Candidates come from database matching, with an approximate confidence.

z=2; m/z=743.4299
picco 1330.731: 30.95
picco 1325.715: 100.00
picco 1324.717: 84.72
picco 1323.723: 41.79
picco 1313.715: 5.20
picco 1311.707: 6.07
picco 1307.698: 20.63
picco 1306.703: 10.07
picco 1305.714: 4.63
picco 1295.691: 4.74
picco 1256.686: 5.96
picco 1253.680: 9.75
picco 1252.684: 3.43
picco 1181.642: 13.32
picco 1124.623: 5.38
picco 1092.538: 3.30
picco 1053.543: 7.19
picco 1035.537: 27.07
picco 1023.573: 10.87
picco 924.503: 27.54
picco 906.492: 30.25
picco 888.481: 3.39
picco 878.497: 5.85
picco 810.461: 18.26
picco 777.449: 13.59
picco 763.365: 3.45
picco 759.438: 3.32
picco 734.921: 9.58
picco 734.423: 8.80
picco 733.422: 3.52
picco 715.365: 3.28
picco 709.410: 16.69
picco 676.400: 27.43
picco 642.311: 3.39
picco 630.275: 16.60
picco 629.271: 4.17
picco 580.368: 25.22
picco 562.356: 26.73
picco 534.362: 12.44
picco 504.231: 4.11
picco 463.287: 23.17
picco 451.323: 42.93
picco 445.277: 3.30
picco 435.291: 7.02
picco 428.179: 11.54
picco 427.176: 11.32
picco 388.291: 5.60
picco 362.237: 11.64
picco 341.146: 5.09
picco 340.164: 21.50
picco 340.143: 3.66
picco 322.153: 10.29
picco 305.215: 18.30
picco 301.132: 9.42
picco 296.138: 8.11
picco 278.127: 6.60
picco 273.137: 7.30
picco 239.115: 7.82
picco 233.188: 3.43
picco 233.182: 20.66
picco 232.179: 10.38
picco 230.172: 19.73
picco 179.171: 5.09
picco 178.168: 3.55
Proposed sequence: (+304.21)-GTVNTEEK(+304.21)
Estimated probability: 99%
Molecular formula: C51[13C]14H110N12[15N]4O22; Monoisotopic mass: 1484.8332 Da; Explained intensity: 40%; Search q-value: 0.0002; Protein match: RNA-binding protein 25 (Rbm25, B2RY56); Protein positions: 722-729; Taxon: Mus musculus
Fragment ions:
- 451.323: y1+
- 906.492: b6+
- 924.503: y5+
- 676.400: b4+
- 1035.537: b7+
- 562.356: b3+
- 580.368: y2+
- 463.287: b2+
- 305.215: whole tag
- 810.461: y4+
- 709.410: y3+
- 777.449: b5+
- 534.362: a3+
- 362.237: b1+
- 1023.573: y6+
- 734.921: precursor-NH3++
- 734.423: precursor-H2O++
- 435.291: a2+
- 878.497: a6+
- 1124.623: y7+
- 888.481: b6-H2O+
- 759.438: b5-H2O+
- 445.277: b2-H2O+

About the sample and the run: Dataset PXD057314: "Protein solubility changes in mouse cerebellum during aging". organism=Mus musculus. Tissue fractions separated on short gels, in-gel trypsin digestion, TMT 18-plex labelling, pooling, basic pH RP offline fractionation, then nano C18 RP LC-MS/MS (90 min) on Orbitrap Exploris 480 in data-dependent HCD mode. The sample: run type: fraction series; material: cerebellum; fraction: 54. The peptides come from proteins digested with trypsin. Run on Orbitrap Exploris 480, fragmented with HCD.